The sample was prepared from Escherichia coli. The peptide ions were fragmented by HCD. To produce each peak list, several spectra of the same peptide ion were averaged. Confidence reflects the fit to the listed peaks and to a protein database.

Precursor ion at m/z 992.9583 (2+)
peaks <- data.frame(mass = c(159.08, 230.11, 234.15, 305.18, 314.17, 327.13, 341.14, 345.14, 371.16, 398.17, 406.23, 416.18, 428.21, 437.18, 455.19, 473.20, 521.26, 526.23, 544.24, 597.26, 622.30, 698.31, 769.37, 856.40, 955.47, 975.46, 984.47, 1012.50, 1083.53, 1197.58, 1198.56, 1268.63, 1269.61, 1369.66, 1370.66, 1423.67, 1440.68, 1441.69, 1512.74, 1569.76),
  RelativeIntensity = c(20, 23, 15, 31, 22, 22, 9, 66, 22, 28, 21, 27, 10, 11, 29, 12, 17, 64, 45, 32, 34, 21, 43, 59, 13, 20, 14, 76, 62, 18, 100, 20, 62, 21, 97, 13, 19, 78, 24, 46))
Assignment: TGADAGAATAN[Deamidated]AGVSFTDTASK (confidence 0.99)
Share of listed intensity explained: 86%
Residues whose order the peaks leave open: T1-G2, S21-K22
Assignments:
159.08: b2
230.11: b3
234.15: y2
305.18: y3
327.13: b4-H2O
345.14: b4
398.17: b5-H2O
406.23: y4
416.18: b5
455.19: b6-H2O
473.20: b6
521.26: y5
526.23: b7-H2O
544.24: b7
597.26: b8-H2O
622.30: y6
698.31: b9-H2O
769.37: y7
856.40: y8
955.47: y9
1012.50: y10
1083.53: y11
1198.56: y12
1269.61: y13
1370.66: y14
1423.67: y15-H2O
1441.69: y15
1512.74: y16
1569.76: y17